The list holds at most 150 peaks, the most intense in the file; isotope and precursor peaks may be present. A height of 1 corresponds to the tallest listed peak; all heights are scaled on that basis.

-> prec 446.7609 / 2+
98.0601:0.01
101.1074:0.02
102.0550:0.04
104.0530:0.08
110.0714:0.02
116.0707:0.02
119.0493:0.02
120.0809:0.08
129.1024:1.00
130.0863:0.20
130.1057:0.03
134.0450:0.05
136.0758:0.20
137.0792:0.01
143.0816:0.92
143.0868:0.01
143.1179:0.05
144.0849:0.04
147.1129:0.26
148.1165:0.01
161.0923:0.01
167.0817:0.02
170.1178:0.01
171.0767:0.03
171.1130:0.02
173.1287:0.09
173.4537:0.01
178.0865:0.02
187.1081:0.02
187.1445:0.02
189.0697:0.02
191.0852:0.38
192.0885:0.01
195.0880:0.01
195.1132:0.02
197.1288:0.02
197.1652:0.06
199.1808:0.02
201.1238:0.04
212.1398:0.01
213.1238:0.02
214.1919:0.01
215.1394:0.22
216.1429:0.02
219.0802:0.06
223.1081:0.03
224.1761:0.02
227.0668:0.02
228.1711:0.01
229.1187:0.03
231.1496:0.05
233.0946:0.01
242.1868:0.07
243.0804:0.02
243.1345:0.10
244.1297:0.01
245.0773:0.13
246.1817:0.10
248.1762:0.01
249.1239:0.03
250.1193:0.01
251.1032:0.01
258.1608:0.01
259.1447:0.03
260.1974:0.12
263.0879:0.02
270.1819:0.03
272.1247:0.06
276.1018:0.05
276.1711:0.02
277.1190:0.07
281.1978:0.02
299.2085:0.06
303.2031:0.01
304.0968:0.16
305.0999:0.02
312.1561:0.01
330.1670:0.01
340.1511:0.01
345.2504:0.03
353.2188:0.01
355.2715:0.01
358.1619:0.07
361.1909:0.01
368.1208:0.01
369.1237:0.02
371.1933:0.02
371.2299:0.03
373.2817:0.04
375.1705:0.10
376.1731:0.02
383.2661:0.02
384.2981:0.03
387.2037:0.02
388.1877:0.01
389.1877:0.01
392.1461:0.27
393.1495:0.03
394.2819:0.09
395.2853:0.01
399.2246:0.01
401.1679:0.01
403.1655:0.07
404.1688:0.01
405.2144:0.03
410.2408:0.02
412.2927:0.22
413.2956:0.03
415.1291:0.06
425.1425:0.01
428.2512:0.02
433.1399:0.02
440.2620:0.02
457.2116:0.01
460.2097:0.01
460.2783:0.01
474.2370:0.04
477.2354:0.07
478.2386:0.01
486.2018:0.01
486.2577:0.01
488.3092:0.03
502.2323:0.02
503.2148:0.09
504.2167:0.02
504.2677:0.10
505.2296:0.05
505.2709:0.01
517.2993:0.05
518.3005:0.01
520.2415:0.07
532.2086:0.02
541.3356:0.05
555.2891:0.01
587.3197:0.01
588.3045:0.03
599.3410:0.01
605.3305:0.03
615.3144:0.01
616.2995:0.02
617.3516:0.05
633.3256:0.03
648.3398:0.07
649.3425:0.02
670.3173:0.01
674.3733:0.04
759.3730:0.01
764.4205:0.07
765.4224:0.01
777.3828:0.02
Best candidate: KFEDILK
Conf.: 99%
Chemical formula: C42H69N9O12
Error: +0.8 ppm
Explained intensity: 30%
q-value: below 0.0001
Protein's organism: Fusobacterium nucleatum
Residues whose order the peaks leave open: none
Peak labels:
  101.11 a1
  102.06 imm E
  120.08 imm F
  129.10 y1-18
  130.09 y1-17
  130.11 y1-18 13C
  147.11 y1
  148.12 y1 13C
  242.19 y2-18
  248.18 a2
  258.16 b2-18
  259.14 b2-17
  260.20 y2
  276.17 b2
  355.27 y3-18
  373.28 y3
  387.20 b3-18
  388.19 b3-17
  405.21 b3
  488.31 y4
  502.23 b4-18
  503.21 b4-17
  504.22 b4-17 13C
  520.24 b4
  599.34 y5-18
  605.33 a5
  615.31 b5-18
  616.30 b5-17
  617.35 y5
  633.33 b5
  764.42 y6
  765.42 y6 13C
Apparently also in the isolation window: LEMGDVVK/2 at m/z 445.74, with b2 243.13, y2 246.18, y3 345.25, y4 460.28, y5 517.30, y6 648.34, y7 777.38

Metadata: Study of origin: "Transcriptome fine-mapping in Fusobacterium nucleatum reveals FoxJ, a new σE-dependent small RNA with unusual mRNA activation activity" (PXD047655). Material from Fusobacterium nucleatum subsp. nucleatum ATCC 23726 was analysed. Sample conditions: strain: ATCC 23726; material: cells; genome: NZ_CP028109.1. Digestion of the proteins employed trypsin. Data were collected with HCD fragmentation on Orbitrap Fusion.